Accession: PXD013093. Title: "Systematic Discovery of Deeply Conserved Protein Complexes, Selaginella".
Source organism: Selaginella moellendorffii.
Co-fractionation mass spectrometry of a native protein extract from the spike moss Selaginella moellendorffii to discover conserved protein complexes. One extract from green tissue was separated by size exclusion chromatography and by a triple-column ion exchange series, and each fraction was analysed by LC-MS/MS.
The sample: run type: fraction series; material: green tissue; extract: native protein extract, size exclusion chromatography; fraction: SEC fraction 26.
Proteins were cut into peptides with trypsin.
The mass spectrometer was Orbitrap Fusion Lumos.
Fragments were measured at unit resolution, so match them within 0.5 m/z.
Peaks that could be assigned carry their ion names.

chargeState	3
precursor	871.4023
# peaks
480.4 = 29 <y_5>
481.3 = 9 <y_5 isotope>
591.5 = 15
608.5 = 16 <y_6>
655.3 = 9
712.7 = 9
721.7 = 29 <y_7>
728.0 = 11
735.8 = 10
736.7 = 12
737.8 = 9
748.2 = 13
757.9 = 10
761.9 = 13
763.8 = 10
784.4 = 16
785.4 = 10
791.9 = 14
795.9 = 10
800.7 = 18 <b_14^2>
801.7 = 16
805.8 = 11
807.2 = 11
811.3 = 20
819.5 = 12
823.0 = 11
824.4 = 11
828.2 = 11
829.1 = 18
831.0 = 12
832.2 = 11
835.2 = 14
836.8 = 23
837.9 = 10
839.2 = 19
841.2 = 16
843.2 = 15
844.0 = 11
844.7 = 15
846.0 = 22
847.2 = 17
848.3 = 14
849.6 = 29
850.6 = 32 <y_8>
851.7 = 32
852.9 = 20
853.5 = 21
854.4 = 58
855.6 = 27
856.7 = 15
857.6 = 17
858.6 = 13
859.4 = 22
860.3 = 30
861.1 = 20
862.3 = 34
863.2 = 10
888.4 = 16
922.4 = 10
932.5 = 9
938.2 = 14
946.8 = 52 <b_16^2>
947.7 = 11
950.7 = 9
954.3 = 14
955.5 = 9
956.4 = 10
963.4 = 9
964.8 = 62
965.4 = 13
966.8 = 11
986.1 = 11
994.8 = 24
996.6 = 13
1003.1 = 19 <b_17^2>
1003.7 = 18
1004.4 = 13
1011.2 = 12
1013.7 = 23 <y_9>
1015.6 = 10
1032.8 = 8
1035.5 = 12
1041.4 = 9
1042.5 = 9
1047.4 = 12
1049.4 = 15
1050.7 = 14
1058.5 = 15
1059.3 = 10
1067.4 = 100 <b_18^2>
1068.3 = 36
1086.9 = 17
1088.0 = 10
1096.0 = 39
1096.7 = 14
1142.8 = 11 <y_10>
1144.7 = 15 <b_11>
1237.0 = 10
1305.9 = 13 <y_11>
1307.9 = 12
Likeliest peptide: ASDKQNDSGQLYYEYEIQGPVAH [fairly high]
Modified residues: none
Chemical formula: C114H166N30O41
Monoisotopic mass: 2611.1827 Da
Mass error: +0.9 ppm
Backbone bonds with an ion: 8 of 22
Species: Selaginella moellendorffii
Measured neutral mass: 2611.185 Da